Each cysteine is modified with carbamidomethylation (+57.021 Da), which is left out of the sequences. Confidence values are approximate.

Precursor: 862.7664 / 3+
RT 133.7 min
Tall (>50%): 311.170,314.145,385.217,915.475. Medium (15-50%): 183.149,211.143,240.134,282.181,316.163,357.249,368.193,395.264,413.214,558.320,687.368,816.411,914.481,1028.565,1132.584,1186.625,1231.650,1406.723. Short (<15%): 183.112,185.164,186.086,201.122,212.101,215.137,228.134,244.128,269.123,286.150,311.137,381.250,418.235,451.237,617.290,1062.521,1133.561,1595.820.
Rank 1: AGGAGVPAFYTSTGYGTLVQ(+0.98)EGGSPIK
Certainty: probable
Chemical formula: C116H176N28O39
Calculated monoisotopic mass: 2585.2649 Da
Precursor mass error: +4.8 ppm
Explained intensity: 63%
Bond coverage: 11 of 26
Species: Mus musculus
Observed mass: 2585.277 Da
Peak identities: {"internal-PI-CO": 183.15, "b3": 186.09, "internal-PI": 211.14, "internal-TL": 215.14, "internal-AGV": 228.13, "a5": 286.15, "internal-FY": 311.14, "b5": 314.15, "internal-PAF": 316.16, "y3": 357.25, "a6": 385.22, "b6": 413.21, "y6": 558.32, "y7": 687.37, "y8": 816.41, "y9": 915.48, "y10": 1028.57, "y12": 1186.63, "y14": 1406.72}

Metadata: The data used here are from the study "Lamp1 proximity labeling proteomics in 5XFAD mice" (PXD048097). The sample originates from Mus musculus. For digestion, trypsin was used. How were the spectra acquired? On Q Exactive, using HCD.